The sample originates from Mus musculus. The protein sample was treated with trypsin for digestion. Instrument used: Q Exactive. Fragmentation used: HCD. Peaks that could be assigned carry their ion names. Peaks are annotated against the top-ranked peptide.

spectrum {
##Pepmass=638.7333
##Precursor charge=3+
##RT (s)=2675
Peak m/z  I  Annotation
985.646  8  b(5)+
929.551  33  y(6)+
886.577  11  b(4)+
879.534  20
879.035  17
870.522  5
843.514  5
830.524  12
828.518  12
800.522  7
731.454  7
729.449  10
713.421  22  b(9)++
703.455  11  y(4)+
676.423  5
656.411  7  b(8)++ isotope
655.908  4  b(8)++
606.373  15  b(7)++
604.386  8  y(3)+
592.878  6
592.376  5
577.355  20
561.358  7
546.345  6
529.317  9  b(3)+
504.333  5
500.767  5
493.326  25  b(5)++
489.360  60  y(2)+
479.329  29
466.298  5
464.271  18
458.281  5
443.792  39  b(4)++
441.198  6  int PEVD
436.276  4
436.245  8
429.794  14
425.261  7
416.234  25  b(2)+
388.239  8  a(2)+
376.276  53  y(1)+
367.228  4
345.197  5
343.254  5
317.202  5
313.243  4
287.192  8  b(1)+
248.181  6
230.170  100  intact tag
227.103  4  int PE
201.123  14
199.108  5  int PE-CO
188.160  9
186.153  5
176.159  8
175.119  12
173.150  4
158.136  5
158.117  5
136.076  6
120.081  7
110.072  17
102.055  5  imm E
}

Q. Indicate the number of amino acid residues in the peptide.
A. Number of residues: 11.

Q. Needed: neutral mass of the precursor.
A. By the relation M = (m/z − 1.00728) × 3, M is 1913.178 Da.

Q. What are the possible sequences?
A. (tmt)-GEIK(tmt)VPEVDIK(tmt)
Posterior probability: 0.99

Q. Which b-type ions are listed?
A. b1, b2, b3, b4, b5, b7, b8 and b9.